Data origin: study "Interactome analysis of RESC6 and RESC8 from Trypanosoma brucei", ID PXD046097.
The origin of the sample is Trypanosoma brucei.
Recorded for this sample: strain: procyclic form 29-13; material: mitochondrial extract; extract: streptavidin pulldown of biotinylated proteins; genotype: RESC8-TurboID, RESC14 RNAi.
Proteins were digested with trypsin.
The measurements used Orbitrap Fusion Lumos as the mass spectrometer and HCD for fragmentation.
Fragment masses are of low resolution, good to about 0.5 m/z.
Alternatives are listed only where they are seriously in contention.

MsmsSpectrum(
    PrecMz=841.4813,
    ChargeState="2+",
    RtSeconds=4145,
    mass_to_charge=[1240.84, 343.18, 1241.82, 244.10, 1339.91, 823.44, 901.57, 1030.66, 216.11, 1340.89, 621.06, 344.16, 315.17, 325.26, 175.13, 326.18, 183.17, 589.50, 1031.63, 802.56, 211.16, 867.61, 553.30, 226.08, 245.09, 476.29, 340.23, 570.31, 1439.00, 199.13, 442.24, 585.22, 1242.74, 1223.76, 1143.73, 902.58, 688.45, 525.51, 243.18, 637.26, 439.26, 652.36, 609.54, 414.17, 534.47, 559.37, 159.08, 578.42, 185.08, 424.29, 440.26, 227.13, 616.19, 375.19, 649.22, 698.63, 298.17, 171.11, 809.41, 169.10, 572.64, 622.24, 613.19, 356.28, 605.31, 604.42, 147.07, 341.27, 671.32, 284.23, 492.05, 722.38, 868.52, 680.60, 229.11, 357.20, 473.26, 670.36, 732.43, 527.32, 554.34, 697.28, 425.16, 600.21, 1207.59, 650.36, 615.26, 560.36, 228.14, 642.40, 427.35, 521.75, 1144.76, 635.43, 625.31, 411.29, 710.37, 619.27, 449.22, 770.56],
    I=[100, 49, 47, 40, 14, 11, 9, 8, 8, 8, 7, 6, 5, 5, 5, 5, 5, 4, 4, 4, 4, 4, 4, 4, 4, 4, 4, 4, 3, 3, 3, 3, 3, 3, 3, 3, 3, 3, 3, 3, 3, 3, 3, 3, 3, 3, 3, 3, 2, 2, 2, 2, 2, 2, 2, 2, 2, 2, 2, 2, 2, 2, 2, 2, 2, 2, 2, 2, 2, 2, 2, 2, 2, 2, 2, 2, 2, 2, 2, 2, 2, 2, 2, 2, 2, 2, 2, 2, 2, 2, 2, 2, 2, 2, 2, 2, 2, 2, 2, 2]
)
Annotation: 175.13 = y1 +R, 375.19 = y3 +SL, 476.29 = y4 +T, 589.50 = y5 +L, 688.45 = y6 +V, 802.56 = y7 +N, 901.57 = y8 +V, 1030.66 = y9 +E, 1143.73 = y10 +I, 1240.84 = y11 +P, 1339.91 = y12 +V, 1439.00 = y13 +V, 244.10 = b2 +NE, 343.18 = b3 +V, 442.24 = b4 +V, 652.36 = b6 +PI, 1223.76 = y11-NH3, 226.08 = b2-H2O, 325.26 = b3-H2O, 424.29 = b4-H2O, 635.43 = b6-NH3, 216.11 = a2, 315.17 = a3, 902.58 = y8+i, 1031.63 = y9+i, 1144.76 = y10+i, 1241.82 = y11+i, 1340.89 = y12+i
Candidate peptides:
* NEVVPIEVNVLTSLR	0.99
Modifications: none
Molecular formula: C74H128N20O24
Monoisotopic mass: 1680.9410 Da
Error: +4.2 ppm
Explained intensity: 64%
Bond coverage: 12 of 14
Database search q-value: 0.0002
Organism: Trypanosoma brucei
Observed mass: 1680.948 Da